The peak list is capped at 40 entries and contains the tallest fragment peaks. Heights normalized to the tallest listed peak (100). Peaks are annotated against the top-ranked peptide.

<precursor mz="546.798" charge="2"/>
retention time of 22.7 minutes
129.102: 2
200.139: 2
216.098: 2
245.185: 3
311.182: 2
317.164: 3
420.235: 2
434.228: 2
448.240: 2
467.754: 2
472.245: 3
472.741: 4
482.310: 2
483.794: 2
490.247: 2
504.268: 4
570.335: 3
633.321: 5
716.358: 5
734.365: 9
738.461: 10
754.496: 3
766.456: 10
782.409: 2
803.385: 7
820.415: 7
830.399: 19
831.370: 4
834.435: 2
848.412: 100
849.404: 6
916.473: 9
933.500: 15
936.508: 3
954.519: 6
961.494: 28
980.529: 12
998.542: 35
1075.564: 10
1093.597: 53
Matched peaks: y2+ = 245.185; y7+ = 782.409; b3+ = 311.182; b4+ = 448.240; b6+ = 633.321; b6++ = 317.164; b7+ = 734.365; b8+ = 848.412; b9+ = 961.494; b7-H2O+ = 716.358; b8-H2O+ = 830.399; b9-H2O++ = 472.245; b9-NH3++ = 472.741; a8+ = 820.415; a9+ = 933.500; TN internal = 216.098
Sequence: GPRHGQTNIL [very high]
Elemental formula: C46H77N17O14 | Intensity explained: 52% | Bonds covered: 6 of 9 | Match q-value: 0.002 | Order taken from the database: G1-R3, G5-Q6

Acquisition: The sample comes from Homo sapiens. Conditions of this sample: strain: C1R.B*07:02; material: B-lymphoblastoid cells; genotype: transfected with HLA-B*07:02; treatment: uninfected; extract: HLA class I peptides immunopurified with W6/32 antibody; fraction: pool 2. Enzyme field: none; sample not digested. Instrument = Q Exactive.